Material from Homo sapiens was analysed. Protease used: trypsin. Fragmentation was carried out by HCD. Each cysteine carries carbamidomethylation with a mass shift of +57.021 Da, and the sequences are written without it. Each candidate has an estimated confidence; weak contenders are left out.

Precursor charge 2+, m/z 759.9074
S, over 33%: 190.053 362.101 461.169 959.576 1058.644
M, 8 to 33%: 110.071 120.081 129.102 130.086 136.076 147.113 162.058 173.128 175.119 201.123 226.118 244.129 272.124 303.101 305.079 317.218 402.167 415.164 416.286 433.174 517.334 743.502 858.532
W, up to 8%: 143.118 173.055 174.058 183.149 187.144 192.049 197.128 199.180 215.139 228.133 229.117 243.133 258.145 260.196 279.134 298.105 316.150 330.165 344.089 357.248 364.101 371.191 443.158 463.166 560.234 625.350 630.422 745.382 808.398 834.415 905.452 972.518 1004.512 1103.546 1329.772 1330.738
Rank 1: (+42.01)-M(+15.99)DGVVTDLITVGLK
Estimated probability: 0.99
Chemical formula: C66H115N15O23S
Precursor mass error: -0.6 ppm
Share of listed intensity explained: 74%
Protein match: Polypyrimidine tract-binding protein 3 (PTBP3, O95758)
Position in protein: 1-14
Observed mass: 1517.800 Da
Order not fixed by the main ion series: none
Fragment matches: b1 at 190.05 | b3 at 362.10 | y10 at 1058.64 | b4 at 461.17 | y9 at 959.58 | b2 at 305.08 | a4 at 433.17 | y3 at 317.22 | y5 at 517.33 | y1 at 147.11 | y1-H2O at 129.10 | internal VT at 201.12 | internal DGV at 272.12 | y8 at 858.53 | y4 at 416.29 | internal VT-CO at 173.13 | y1-NH3 at 130.09 | a1 at 162.06 | y7 at 743.50 | b5 at 560.23 | internal DL at 229.12 | y13 at 1329.77 | y6 at 630.42 | b3-H2O at 344.09 | b3-CH4SO at 298.11 | internal IT at 215.14 | internal DG at 173.06 | internal VTD at 316.15 | internal DGVV at 371.19 | internal IT-CO at 187.14 | y2 at 260.20 | b4-H2O at 443.16 | internal IT-H2O at 197.13 | internal TDL at 330.17 | internal TVG at 258.15